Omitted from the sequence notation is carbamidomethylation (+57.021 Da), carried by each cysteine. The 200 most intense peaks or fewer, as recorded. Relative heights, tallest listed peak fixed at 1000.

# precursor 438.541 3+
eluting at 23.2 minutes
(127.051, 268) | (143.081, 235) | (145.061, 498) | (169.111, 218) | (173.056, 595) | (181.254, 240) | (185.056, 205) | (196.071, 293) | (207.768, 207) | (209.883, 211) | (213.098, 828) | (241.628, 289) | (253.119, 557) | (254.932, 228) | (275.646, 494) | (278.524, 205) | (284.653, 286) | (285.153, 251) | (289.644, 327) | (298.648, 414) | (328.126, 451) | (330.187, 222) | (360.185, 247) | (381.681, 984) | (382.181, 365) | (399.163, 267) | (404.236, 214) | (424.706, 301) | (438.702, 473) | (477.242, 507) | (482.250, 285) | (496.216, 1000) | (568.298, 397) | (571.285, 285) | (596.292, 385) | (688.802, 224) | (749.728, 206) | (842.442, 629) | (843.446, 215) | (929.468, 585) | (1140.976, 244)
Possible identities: {"DGSTLRTSPADHG": "very strong"}
Modifications: none
Monoisotopic mass: 1312.6008 Da
Intensity explained: 29%
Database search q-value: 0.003
Observed mass: 1312.601 Da
Specificity: one end was not made by the enzyme
Assigned peaks:
213.098	y2
328.126	y3
399.163	y4
496.216	y5
477.242	y9^2
571.285	y11^2
173.056	b2
145.061	a2

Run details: Enzymatic digestion was performed using Asp-N. Peptides were fragmented with HCD and the spectra were recorded on Orbitrap Exploris 480.